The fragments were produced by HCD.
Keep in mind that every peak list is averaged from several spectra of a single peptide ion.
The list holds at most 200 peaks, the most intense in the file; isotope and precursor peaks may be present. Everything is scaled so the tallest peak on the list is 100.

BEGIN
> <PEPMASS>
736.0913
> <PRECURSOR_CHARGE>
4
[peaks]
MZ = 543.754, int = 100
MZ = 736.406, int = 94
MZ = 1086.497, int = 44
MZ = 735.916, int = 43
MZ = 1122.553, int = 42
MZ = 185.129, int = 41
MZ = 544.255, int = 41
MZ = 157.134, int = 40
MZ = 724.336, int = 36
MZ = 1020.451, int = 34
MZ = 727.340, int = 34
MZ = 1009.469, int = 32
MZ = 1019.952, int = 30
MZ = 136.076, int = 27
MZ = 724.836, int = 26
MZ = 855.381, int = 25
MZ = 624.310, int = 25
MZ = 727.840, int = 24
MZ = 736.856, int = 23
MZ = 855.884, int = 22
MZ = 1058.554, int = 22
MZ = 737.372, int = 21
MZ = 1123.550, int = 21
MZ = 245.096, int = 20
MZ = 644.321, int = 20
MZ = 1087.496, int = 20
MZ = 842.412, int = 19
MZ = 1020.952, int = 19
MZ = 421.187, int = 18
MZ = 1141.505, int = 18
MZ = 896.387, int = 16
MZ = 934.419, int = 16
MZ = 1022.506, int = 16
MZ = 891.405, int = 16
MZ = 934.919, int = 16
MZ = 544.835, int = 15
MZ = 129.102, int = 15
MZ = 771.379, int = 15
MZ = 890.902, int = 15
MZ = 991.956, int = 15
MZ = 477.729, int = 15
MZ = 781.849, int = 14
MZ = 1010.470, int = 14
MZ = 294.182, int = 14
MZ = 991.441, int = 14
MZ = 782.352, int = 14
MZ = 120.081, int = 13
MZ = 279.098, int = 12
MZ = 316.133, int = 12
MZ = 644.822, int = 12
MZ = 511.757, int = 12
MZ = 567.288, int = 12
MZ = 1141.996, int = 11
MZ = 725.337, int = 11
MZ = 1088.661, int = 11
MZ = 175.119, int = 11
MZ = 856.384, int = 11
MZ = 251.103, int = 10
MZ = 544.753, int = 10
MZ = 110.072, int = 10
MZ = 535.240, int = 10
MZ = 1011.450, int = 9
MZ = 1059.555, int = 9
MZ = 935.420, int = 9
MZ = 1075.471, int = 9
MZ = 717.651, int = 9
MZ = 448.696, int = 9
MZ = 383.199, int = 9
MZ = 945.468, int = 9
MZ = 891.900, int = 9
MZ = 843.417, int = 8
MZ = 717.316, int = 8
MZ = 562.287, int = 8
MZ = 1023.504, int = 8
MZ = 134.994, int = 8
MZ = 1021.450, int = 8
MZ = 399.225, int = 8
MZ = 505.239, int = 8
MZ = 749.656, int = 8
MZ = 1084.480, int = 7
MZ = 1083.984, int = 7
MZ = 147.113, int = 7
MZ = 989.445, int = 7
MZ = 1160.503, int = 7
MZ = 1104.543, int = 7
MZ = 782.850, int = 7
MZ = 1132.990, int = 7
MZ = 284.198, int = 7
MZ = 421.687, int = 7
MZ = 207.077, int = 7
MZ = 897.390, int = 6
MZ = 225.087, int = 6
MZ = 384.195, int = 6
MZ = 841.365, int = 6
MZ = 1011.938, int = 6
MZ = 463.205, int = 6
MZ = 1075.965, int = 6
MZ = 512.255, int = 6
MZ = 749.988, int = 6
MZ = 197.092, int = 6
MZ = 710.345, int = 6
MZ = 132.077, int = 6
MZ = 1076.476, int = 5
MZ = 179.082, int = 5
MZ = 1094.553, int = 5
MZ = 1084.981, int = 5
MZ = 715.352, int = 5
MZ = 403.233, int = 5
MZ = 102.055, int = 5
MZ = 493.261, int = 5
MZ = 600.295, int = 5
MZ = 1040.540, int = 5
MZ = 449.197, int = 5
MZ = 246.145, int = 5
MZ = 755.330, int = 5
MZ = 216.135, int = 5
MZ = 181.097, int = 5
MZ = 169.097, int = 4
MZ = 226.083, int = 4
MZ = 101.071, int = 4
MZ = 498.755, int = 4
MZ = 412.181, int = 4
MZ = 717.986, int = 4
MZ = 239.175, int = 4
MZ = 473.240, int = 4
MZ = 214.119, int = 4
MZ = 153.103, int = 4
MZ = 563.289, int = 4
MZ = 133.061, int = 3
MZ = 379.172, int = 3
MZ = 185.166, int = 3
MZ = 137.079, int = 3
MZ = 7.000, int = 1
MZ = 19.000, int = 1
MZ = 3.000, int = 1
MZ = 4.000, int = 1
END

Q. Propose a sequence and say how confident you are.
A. ALVDYVNQGNSAFDC(+57.02)PGHQGGEFFRR
Estimated confidence: 0.99
Runners-up: none close

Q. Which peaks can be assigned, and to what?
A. 175.119 [y(1)] | 498.755 [y(8)++] | 567.288 [y(9)++] | 644.321 [y(11)++] | 724.336 [y(12)++] | 781.849 [y(13)++] | 855.381 [y(14)++] | 890.902 [y(15)++] | 934.419 [y(16)++] | 991.441 [y(17)++] | 1019.952 [y(18)++] | 1083.984 [y(19)++] | 185.129 [b(2)] | 284.198 [b(3)] | 399.225 [b(4)] | 562.287 [b(5)] | 1075.471 [y(19)-NH3++] | 157.134 [a(2)] | 505.239 [YVNQ internal] | 101.071 [immonium Q] | 102.055 [immonium E] | 110.072 [immonium H] | 120.081 [immonium F] | 136.076 [immonium Y] | 137.079 [immonium Y M+1] | 563.289 [b(5) M+1] | 644.822 [y(11)++ M+1] | 724.836 [y(12)++ M+1] | 725.337 [y(12)++ M+2] | 782.352 [y(13)++ M+1] | 782.850 [y(13)++ M+2] | 855.884 [y(14)++ M+1] | 856.384 [y(14)++ M+2] | 891.405 [y(15)++ M+1] | 891.900 [y(15)++ M+2] | 934.919 [y(16)++ M+1] | 935.420 [y(16)++ M+2] | 991.956 [y(17)++ M+1] | 1020.451 [y(18)++ M+1] | 1020.952 [y(18)++ M+2] | 1021.450 [y(18)++ M+3] | 1075.965 [y(19)-NH3++ M+1] | 1076.476 [y(19)-NH3++ M+2] | 1084.480 [y(19)++ M+1] | 1084.981 [y(19)++ M+2]

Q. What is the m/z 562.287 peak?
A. Peak m/z 562.287 -> b(5): the first 5 residues (ALVDY), charge 1+.

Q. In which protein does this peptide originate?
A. Inducible ornithine decarboxylase (speF, P24169), residues 114 to 139.